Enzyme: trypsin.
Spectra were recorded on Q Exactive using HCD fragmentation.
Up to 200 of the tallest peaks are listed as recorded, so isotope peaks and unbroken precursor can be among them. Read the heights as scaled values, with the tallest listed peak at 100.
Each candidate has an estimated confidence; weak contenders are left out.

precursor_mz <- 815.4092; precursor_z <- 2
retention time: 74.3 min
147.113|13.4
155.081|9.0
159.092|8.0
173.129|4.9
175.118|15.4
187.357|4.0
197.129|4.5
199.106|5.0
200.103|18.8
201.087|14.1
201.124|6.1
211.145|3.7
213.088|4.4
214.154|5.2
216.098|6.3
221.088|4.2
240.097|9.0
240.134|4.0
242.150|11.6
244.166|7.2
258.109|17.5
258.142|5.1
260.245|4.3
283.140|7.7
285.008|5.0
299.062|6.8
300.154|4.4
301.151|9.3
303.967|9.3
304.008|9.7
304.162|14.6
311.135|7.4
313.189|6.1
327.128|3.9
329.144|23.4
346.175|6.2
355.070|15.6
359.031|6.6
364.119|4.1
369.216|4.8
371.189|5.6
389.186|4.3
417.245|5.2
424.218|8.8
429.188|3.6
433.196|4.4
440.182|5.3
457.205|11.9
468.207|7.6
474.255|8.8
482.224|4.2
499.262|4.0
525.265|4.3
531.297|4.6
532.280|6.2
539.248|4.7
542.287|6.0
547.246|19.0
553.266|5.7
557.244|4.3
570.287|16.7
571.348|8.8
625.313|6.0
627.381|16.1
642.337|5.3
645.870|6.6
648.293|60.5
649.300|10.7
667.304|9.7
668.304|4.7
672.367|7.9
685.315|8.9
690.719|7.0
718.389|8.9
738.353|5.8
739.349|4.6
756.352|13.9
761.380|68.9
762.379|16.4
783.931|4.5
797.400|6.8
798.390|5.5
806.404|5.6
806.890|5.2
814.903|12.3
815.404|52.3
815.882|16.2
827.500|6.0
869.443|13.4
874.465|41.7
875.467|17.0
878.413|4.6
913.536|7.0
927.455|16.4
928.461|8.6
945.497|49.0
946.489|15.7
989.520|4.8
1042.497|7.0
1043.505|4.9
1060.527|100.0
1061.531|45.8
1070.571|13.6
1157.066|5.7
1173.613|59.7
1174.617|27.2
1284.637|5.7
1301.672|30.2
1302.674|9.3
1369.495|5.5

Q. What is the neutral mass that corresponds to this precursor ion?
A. Evaluating 2 × (m/z − 1.00728) gives 1628.804 Da.

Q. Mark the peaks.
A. y1 at 175.118, y2 at 304.162, y4 at 547.246, y5 at 648.293, y6 at 761.380, y7 at 874.465, y8 at 945.497, y9 at 1060.527, y10 at 1173.613, y11 at 1301.672, b3 at 200.103, b4 at 329.144, b5 at 457.205, b6 at 570.287, b7 at 685.315, b8 at 756.352, b9 at 869.443, y11-NH3 at 1284.637, y11-H2O 2+ at 642.337, b4-H2O at 311.135, b5-NH3 at 440.182, b6-NH3 at 553.266, b7-H2O at 667.304, a4 at 301.151, precursor-H2O 2+ at 806.404, precursor-NH3 2+ at 806.890, precursor 2+ at 815.404, AE internal at 201.087, QL-CO internal at 214.154, TN internal at 216.098, EQ-H2O internal at 240.097, QL internal at 242.150, EQ internal at 258.109, LDA internal at 300.154, EQL internal at 371.189, y5 isotope at 649.300, b7-H2O isotope at 668.304, y6 isotope at 762.379, y7 isotope at 875.467, y9 isotope at 1061.531, y10 isotope at 1174.617, y11 isotope at 1302.674

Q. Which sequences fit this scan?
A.
- AGAEQLDALLTNEER, 99%

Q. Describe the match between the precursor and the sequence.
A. +2.0 ppm, based on a calculated m/z of 815.4076.

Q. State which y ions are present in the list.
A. y1, y2, y4, y5, y6, y7, y8, y9, y10 and y11.